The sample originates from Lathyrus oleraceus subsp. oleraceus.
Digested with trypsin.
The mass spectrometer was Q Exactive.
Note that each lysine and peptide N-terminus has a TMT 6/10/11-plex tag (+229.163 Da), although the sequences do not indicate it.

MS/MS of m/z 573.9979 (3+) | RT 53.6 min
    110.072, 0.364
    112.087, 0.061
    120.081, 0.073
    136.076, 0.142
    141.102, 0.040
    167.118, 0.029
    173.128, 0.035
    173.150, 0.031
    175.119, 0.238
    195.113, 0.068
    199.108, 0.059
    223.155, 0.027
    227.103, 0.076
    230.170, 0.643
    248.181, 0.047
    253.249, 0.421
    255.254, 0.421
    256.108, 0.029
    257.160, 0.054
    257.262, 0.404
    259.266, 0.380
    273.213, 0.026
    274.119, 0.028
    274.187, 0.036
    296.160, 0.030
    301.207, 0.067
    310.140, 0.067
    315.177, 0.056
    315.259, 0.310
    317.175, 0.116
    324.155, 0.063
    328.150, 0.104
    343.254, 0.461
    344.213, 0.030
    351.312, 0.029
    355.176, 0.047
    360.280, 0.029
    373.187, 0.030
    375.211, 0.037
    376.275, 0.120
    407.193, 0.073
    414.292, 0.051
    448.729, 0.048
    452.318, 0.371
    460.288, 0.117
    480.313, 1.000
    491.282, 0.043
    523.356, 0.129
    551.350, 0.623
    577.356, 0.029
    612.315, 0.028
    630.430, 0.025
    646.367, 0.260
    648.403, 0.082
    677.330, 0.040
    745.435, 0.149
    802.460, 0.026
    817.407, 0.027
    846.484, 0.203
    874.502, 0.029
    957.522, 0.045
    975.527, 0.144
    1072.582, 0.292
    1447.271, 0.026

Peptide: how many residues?
13 residues long.

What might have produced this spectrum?
IHAPPETVWSVVR
Assignment confidence: confident

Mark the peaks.
110.072: imm. H
112.087: imm. R-NH3
167.118: int. PP-CO
175.119: y1
195.113: int. PP
199.108: int. PE-CO
227.103: int. PE
230.170: cleaved tag
256.108: int. WS-H2O
257.160: y2-NH3
274.119: int. WS
274.187: y2
310.140: int. PET-H2O
315.177: y5-NH3++
315.259: a1
324.155: int. PPE
328.150: int. PET
343.254: b1
355.176: int. VWS-H2O
373.187: int. VWS
452.318: a2
460.288: y4
480.313: b2
523.356: a3
551.350: b3
646.367: y5
648.403: b4
745.435: y6
846.484: y7
874.502: b6
975.527: y8
1072.582: y9

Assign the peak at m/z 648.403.
The peak at m/z 648.403 is assigned to b4, which represents the first 4 residues (IHAP), charge 1+.

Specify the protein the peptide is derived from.
Abscisic acid receptor pyl1 (KIW84_023948, A0A9D5BCH6, Pisum sativum), residues 69 to 81.

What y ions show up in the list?
y1, y2, y4, y5, y6, y7, y8 and y9.